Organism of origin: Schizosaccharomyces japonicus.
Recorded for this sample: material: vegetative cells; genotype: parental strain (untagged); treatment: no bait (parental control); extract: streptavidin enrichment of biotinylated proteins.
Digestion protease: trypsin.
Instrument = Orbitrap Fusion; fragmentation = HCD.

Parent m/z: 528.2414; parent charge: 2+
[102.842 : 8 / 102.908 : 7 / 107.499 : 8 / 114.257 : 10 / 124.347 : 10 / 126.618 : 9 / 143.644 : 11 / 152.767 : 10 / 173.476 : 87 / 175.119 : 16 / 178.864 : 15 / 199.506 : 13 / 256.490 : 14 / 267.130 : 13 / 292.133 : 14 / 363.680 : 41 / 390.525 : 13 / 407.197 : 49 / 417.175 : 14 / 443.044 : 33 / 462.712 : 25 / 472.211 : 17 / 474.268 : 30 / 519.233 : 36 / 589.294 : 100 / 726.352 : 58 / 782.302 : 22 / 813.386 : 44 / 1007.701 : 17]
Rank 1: (+42.01)-AESHDEAVR (prob. 0.99)
Elemental formula: C42H66N14O18
Backbone bonds with an ion: 6 of 8
Source protein: 40S ribosomal protein S15 (rps15a, B6K6C7)
Position in protein: 2-10
Measured neutral mass: 1054.468 Da
Stretches of unproven order: A1-E2, E6-A7
Annotation: y1 = 175.119; y6++ = 363.680; y7++ = 407.197; y8-H2O++ = 462.712; y4 = 474.268; precursor-H2O++ = 519.233; y5 = 589.294; y6 = 726.352; b7 = 782.302; y7 = 813.386